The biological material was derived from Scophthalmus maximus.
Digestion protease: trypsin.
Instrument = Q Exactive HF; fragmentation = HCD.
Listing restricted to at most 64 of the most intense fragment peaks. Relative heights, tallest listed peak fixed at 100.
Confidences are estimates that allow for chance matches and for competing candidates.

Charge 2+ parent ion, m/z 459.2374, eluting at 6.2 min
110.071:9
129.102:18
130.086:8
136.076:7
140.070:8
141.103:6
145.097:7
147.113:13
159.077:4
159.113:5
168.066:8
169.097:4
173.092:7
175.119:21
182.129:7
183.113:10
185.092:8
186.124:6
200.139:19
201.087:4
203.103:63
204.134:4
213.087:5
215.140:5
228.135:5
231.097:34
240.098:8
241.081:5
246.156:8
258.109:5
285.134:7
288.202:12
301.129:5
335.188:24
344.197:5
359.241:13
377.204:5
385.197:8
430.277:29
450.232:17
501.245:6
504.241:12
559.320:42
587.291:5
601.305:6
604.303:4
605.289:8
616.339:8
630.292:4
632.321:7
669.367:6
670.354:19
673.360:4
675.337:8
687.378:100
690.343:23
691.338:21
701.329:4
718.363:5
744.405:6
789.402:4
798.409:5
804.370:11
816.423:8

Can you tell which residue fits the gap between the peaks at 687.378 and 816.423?
The spacing comes out at 129.045. That corresponds to glutamate (E), residue mass 129.043.

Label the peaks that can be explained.
y1+ = 175.119, y2+ = 288.202, y3+ = 359.241, y4+ = 430.277, y5+ = 559.320, y6+ = 687.378, y7+ = 816.423, b2+ = 231.097, y6-H2O+ = 669.367, y6-NH3+ = 670.354, y6-H2O++ = 335.188, y7-H2O+ = 798.409, b2-H2O+ = 213.087, a2+ = 203.103, parent-H2O++ = 450.232, EA-CO internal = 173.092, EA internal = 201.087, EQ-H2O internal = 240.098, EQ internal = 258.109

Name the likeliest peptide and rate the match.
1) TEQEAALR (confidence 0.99)

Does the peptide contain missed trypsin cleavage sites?
None were missed.